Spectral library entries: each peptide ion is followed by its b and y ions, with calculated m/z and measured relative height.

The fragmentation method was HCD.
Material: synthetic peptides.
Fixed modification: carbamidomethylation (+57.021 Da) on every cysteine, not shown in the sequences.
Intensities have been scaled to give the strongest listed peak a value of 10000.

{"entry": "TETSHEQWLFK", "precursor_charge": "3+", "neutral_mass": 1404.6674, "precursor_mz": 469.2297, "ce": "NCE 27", "productMz": [147.113, 231.098, 294.181, 407.265, 494.256, 500.212, 537.772, 588.296, 593.345, 652.817, 721.403, 813.337, 850.446, 987.505, 999.417, 1074.537], "ab": [1600, 2800, 2500, 700, 4700, 100, 2000, 10000, 700, 2800, 600, 200, 1200, 400, 200, 100], "annotation": ["y1", "b2", "y2", "y3", "y7(2+)", "b8(2+)", "y8(2+)", "y9(2+)", "y4", "y10(2+)", "y5", "b7", "y6", "y7", "b8", "y8"]}

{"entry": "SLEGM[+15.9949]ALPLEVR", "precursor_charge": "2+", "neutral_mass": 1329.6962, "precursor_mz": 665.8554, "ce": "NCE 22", "productMz": [175.119, 201.123, 274.187, 330.166, 387.187, 403.230, 472.765, 501.276, 516.314, 534.223, 565.797, 605.260, 613.367, 622.339, 718.344, 726.451, 797.488, 928.481, 944.523, 1001.545, 1057.523, 1130.587], "ab": [500, 2500, 1100, 1300, 400, 600, 200, 300, 200, 700, 2600, 1100, 10000, 300, 1899, 1600, 1600, 100, 400, 1500, 200, 600], "annotation": ["y1", "b2", "y2", "b3", "b4", "y3", "y8(2+)", "y9(2+)", "y4", "b5", "y10(2+)", "b6", "y5", "y11(2+)", "b7", "y6", "y7", "b9", "y8", "y9", "b10", "y10"]}

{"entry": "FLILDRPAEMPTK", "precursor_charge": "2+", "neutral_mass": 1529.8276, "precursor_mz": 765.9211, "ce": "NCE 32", "productMz": [147.113, 248.160, 261.160, 345.213, 374.244, 465.247, 476.254, 635.845, 692.387, 758.456, 773.386, 929.487, 1044.514, 1055.588, 1157.598, 1186.629, 1270.682, 1384.729], "ab": [6001, 3000, 7998, 9199, 1801, 900, 4399, 2300, 900, 1899, 900, 2500, 3601, 9902, 5601, 10000, 3501, 1000], "annotation": ["y1", "y2", "b2", "y3", "b3", "y8(2+)", "y4", "y11(2+)", "y12(2+)", "b6", "y7", "y8", "y9", "b9", "y10", "b10", "y11", "b12"]}

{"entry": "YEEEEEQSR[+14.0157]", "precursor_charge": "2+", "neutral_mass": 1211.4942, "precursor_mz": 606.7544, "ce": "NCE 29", "productMz": [189.135, 276.167, 293.113, 404.225, 422.156, 533.268, 662.310, 791.353, 920.396, 1049.438], "ab": [600, 1300, 4700, 1200, 1300, 2300, 2800, 3799, 10000, 2200], "annotation": ["y1", "y2", "b2", "y3", "b3", "y4", "y5", "y6", "y7", "y8"]}

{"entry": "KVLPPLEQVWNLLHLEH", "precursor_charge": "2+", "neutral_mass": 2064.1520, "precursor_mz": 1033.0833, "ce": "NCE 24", "productMz": [156.077, 285.119, 341.255, 398.203, 535.262, 777.487, 834.485, 862.960, 875.473, 891.027, 905.545, 919.502, 955.549, 969.036, 1004.614, 1061.553, 1190.693, 1288.680, 1530.904], "ab": [400, 400, 1500, 800, 1100, 300, 700, 10000, 200, 1500, 200, 2800, 4099, 400, 500, 500, 300, 200, 300], "annotation": ["y1", "y2", "b3", "y3", "y4", "b7", "b14(2+)", "y14(2+)", "y7", "b15(2+)", "b8", "y15(2+)", "b16(2+)", "y16(2+)", "b9", "y8", "b10", "y10", "b13"]}

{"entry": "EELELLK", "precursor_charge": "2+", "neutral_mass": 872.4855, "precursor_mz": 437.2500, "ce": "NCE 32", "productMz": [147.113, 259.092, 260.197, 308.207, 372.177, 373.281, 501.219, 502.324, 615.408, 744.450], "ab": [10000, 1400, 9199, 1400, 500, 8599, 300, 9199, 8501, 900], "annotation": ["y1", "b2", "y2", "y5(2+)", "b3", "y3", "b4", "y4", "y5", "y6"]}

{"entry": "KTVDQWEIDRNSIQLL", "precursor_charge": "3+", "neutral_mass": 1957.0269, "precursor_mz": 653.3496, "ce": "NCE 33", "productMz": [132.102, 230.150, 245.186, 329.218, 373.245, 379.695, 444.245, 572.304, 636.323, 693.344, 736.860, 758.383, 793.402, 857.431, 887.426, 913.973, 915.473, 958.532, 1000.510, 1071.616, 1115.537], "ab": [9702, 700, 9102, 800, 600, 600, 2900, 1700, 1000, 1899, 10000, 1500, 6602, 8101, 1100, 800, 200, 300, 300, 400, 400], "annotation": ["y1", "b2", "y2", "b3", "y3", "b6(2+)", "b4", "b5", "b10(2+)", "b11(2+)", "b12(2+)", "b6", "b13(2+)", "b14(2+)", "b7", "b15(2+)", "y15(2+)", "y8", "b8", "y9", "b9"]}

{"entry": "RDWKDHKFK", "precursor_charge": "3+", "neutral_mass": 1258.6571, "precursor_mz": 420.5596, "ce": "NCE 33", "productMz": [147.113, 272.135, 280.171, 294.181, 337.685, 351.172, 419.701, 422.276, 458.215, 483.749, 494.772, 557.283, 559.335, 586.310, 674.362, 701.337, 838.395], "ab": [5298, 10000, 1400, 2000, 500, 1100, 2300, 1300, 2300, 2900, 500, 1400, 1000, 1500, 1100, 3701, 1000], "annotation": ["y1", "b2", "y4(2+)", "y2", "y5(2+)", "b5(2+)", "b6(2+)", "y3", "b3", "b7(2+)", "y7(2+)", "b8(2+)", "y4", "b4", "y5", "b5", "b6"]}

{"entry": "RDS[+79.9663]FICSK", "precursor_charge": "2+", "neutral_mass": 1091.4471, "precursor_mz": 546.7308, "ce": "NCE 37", "productMz": [147.113, 234.145, 272.135, 394.175, 439.134, 507.260, 586.202, 654.328, 699.286, 859.317], "ab": [6802, 10000, 5898, 9399, 800, 4800, 600, 1000, 3899, 600], "annotation": ["y1", "y2", "b2", "y3", "b3", "y4", "b4", "y5", "b5", "b6"]}

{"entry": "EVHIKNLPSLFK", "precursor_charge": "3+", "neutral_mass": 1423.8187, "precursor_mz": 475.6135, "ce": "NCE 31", "productMz": [147.113, 229.118, 294.181, 296.179, 361.203, 366.177, 407.265, 466.272, 479.261, 494.297, 530.332, 591.350, 598.861, 648.395, 704.434, 721.399, 834.483], "ab": [1500, 200, 2200, 3201, 300, 1300, 700, 1200, 900, 2000, 300, 10000, 700, 300, 1300, 900, 400], "annotation": ["y1", "b2", "y2", "y5(2+)", "b6(2+)", "b3", "y3", "b8(2+)", "b4", "y4", "y9(2+)", "y5", "y10(2+)", "y11(2+)", "y6", "b6", "b7"]}

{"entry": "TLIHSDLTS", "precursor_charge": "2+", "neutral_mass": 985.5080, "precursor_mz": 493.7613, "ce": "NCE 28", "productMz": [106.050, 207.098, 215.139, 334.174, 390.716, 441.240, 465.282, 552.314, 667.341, 772.384, 780.425, 881.473], "ab": [5000, 4199, 2600, 800, 400, 1200, 1600, 700, 6899, 1300, 10000, 2300], "annotation": ["y1", "y2", "b2", "b6(2+)", "b7(2+)", "b8(2+)", "b4", "b5", "b6", "y7", "b7", "b8"]}